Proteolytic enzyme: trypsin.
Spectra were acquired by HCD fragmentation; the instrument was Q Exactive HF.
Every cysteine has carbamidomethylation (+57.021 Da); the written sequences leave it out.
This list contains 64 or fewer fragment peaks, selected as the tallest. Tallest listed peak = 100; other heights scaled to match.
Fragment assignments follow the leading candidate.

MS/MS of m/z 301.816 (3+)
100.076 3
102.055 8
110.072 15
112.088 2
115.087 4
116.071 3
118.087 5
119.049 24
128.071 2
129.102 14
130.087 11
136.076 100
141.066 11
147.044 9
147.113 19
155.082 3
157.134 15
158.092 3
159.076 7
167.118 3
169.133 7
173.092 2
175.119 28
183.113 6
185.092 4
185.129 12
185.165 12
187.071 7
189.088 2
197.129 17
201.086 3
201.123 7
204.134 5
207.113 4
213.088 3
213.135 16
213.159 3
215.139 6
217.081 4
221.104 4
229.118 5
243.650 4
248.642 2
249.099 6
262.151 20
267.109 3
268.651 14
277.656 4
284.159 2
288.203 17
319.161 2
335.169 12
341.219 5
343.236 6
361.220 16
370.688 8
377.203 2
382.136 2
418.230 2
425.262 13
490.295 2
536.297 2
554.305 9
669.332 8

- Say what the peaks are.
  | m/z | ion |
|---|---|
| 102.06 | imm(E) |
| 110.07 | imm(H) |
| 112.09 | imm(R-17) |
| 136.08 | imm(Y) |
| 158.09 | y1-17 |
| 159.08 | internal AD-28 |
| 175.12 | y1 |
| 187.07 | internal AD |
| 207.11 | a2 |
| 213.14 | y3^2 |
| 249.10 | internal EH-18 |
| 267.11 | internal EH |
| 268.65 | y4-18^2 |
| 277.66 | y4^2 |
| 288.20 | y2 |
| 335.17 | y5^2 |
| 370.69 | y6^2 |
| 382.14 | internal DEH |
| 425.26 | y3 |
| 536.30 | y4-18 |
| 554.31 | y4 |
| 669.33 | y5 |

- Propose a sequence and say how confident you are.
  {"YADEHIR": 0.99}